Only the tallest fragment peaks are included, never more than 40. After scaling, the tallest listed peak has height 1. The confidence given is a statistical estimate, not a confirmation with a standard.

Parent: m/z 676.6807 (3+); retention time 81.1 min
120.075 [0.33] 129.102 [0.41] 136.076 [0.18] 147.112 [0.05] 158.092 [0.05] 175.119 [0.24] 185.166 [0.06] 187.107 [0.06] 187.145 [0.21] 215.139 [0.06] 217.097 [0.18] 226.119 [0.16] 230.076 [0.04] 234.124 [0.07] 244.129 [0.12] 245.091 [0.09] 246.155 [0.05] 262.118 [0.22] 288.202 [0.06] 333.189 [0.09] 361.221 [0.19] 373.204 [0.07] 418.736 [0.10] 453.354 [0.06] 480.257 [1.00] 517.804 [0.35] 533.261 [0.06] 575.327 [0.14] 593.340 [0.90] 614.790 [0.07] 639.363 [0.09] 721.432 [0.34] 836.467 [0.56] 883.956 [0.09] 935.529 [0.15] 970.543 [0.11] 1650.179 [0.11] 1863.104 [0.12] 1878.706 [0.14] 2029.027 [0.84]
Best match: FNNNFNKDVVDKIFSAR [99%]
Mods: none; Formula: C91H138N26O27; Monoisotopic mass: 2027.0225 Da; Mass error: -1.1 ppm; Intensity explained: 57%; Bond coverage: 11 of 16; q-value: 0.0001; Order not shown by the fragments: F1-N2, N3-N6, K7-D8
Identified fragments: 175.119 [y_1]; 246.155 [y_2]; 333.189 [y_3]; 480.257 [y_4]; 593.340 [y_5]; 721.432 [y_6]; 361.221 [y_6(2+)]; 836.467 [y_7]; 418.736 [y_7(2+)]; 935.529 [y_8]; 517.804 [y_9(2+)]; 639.363 [y_11(2+)]; 883.956 [y_15(2+)]; 262.118 [b_2]; 158.092 [y_1-NH3]; 245.091 [b_2-NH3]; 234.124 [a_2]; 244.129 [internal-KD]

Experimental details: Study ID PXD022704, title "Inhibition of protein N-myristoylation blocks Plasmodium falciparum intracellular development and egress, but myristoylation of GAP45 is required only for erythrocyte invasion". The sample was sourced from Plasmodium falciparum 3D7. Sample conditions: strain: 3D7; material: schizont-stage parasites (saponin-lysed infected erythrocytes); treatment: vehicle (DMSO); time: 11 hours labelling, 34 to 45 hours post-invasion; medium: RPMI 1640 with Albumax II; extract: YnMyr-labelled proteins, neutravidin enriched. The proteins underwent trypsin digestion. Instrument used: Q Exactive.